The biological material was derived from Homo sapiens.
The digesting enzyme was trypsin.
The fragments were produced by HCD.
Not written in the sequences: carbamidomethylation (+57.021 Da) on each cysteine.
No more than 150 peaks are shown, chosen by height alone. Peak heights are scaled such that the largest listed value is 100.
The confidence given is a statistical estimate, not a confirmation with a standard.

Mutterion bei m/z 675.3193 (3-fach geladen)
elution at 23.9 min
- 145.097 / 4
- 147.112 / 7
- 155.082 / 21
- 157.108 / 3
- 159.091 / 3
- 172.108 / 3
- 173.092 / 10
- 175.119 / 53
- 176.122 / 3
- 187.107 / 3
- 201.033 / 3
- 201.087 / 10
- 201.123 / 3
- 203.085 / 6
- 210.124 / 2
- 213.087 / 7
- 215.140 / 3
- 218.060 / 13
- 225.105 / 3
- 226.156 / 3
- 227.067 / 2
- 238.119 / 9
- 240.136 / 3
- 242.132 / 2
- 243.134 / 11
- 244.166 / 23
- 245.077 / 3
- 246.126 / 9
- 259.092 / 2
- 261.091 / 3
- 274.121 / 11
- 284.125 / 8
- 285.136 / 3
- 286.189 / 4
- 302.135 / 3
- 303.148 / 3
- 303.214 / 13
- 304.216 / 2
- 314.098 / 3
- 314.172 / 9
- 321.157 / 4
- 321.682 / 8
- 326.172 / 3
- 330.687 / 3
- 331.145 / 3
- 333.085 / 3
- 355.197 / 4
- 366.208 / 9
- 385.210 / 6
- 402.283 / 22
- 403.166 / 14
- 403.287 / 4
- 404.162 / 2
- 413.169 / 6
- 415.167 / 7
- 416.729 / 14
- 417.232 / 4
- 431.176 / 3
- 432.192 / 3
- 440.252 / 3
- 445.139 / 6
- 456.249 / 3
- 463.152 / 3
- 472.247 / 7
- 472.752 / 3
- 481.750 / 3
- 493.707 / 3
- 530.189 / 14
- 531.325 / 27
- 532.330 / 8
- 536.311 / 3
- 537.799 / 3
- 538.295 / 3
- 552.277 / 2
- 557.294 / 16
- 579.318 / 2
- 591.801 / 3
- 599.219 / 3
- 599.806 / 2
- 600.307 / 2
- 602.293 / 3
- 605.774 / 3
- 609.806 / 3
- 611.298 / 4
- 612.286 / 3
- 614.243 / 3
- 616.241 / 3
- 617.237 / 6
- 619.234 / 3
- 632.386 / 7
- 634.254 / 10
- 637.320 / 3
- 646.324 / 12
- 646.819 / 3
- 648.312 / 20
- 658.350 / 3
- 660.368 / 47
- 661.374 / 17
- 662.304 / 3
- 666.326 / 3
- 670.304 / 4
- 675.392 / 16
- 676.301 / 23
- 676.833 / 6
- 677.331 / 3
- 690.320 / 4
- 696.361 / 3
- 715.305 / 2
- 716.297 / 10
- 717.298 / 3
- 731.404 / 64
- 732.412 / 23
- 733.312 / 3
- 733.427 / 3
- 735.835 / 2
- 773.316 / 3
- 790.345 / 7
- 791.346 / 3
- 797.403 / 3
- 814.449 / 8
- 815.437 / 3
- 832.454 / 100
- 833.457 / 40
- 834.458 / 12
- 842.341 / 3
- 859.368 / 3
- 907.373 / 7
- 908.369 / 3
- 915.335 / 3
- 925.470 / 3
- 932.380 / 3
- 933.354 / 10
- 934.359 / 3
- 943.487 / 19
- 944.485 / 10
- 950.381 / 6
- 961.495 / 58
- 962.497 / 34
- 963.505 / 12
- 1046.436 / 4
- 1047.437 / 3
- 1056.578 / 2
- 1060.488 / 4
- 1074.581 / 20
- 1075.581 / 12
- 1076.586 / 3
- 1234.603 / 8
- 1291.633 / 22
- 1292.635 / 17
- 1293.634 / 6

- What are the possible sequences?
  * [Carbamyl]-KMEDSVGCLETAEEVKR, 99%

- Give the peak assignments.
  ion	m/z
y(1)	175.12
y(2)	303.21
y(3)	402.28
y(4)	531.33
y(5)	660.37
y(5)^2+	330.69
y(6)	731.40
y(6)^2+	366.21
y(7)	832.45
y(7)^2+	416.73
y(8)	961.50
y(9)	1074.58
y(9)^2+	537.80
y(10)	1234.60
y(11)	1291.63
y(11)^2+	646.32
b(1)	172.11
b(2)	303.15
b(3)	432.19
b(5)	634.25
b(6)	733.31
b(7)	790.35
b(8)	950.38
y(1)-H2O	157.11
y(2)-NH3	286.19
y(5)-H2O^2+	321.68
y(7)-H2O	814.45
y(7)-NH3	815.44
y(8)-H2O	943.49
y(8)-H2O^2+	472.25
y(9)-H2O	1056.58
y(11)-H2O^2+	637.32
b(2)-H2O	285.14
b(3)-NH3	415.17
b(4)-NH3	530.19
b(5)-H2O	616.24
b(6)-H2O	715.31
b(6)-NH3	716.30
b(7)-NH3	773.32
b(8)-NH3	933.35
b(9)-NH3	1046.44
internal TA-CO	145.10
internal TA-H2O	155.08
internal TA	173.09
internal SV	187.11
internal AE	201.09
internal LE-CO	215.14
internal GC	218.06
internal ED-H2O	227.07
internal LE	243.13
internal ED	245.08
internal CL-CO	246.13
internal EE	259.09
internal ME	261.09
internal CL	274.12
internal DSV-H2O	284.13
internal DSV	302.14
internal GCL	331.15
internal CLE	403.17
internal SVGC	404.16
internal EDSV	431.18
internal MEDS	463.15
y(1) iso1	176.12
y(2) iso1	304.22
y(3) iso1	403.29
y(7)^2+ iso1	417.23
y(8)-H2O^2+ iso1	472.75
y(4) iso1	532.33
y(9)^2+ iso1	538.30
y(11)^2+ iso1	646.82
y(5) iso1	661.37
b(6)-NH3 iso1	717.30
y(6) iso1	732.41
b(7) iso1	791.35
y(7) iso1	833.46
y(7) iso2	834.46
b(8)-NH3 iso1	934.36
y(8)-H2O iso1	944.49
y(8) iso1	962.50
y(8) iso2	963.51
b(9)-NH3 iso1	1047.44
y(9) iso1	1075.58
y(9) iso2	1076.59
y(11) iso1	1292.64
y(11) iso2	1293.63